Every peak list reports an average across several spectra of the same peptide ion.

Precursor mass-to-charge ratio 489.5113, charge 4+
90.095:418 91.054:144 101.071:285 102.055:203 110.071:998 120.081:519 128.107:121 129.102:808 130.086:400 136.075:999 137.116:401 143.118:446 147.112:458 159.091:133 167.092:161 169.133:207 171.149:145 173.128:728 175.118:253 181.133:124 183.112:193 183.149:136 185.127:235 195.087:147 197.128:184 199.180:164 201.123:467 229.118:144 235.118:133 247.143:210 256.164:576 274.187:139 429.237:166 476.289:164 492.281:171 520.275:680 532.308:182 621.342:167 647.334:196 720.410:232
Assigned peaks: 147.112: y1 +K, 532.308: y5, 647.334: y6 +N(+0.98), 520.275: b4, 129.102: y1-H2O, 130.086: y1-NH3, 201.123: y4-NH3^2+, 492.281: a4, 102.055: Imm-E, 110.071: Imm-H, 136.075: Imm-Y
Assignment: KVEYPVAVVEGHN(+0.98)NATVK, low; alternatively KVEYPVAVVEGHNN(+0.98)ATVK, very low

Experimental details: In terms of species, the sample is from Escherichia coli. The method of fragmentation was HCD.